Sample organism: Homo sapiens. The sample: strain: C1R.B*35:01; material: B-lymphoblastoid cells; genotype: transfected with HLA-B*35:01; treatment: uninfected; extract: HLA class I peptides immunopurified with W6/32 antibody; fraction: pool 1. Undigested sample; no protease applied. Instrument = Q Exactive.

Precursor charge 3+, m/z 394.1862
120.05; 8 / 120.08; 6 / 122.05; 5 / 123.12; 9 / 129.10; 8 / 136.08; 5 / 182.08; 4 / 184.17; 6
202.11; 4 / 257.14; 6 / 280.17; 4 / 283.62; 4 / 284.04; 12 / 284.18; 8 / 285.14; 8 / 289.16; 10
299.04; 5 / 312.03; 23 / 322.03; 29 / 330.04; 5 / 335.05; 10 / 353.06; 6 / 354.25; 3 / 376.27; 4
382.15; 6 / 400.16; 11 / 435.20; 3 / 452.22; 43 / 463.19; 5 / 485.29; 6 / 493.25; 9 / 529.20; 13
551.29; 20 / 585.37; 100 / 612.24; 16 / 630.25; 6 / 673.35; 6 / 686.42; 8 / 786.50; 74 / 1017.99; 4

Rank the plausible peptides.
1. HFDETVNRY 0.99

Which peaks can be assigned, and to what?
182.08,y1
452.22,y3
551.29,y4
285.14,b2
400.16,b3
529.20,b4
630.25,b5
435.20,y3-17
382.15,b3-18
612.24,b5-18
257.14,a2
120.08,imm F
136.08,imm Y

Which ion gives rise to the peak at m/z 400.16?
The peak at m/z 400.16 belongs to b3, i.e. the first 3 residues (HFD), charge 1+.

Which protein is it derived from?
Dolichyl-diphosphooligosaccharide--protein glycosyltransferase subunit 1 (RPN1, P04843), residues 495 to 503.

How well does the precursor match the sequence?
A theoretical m/z of 394.1842 puts the error at +5.0 ppm.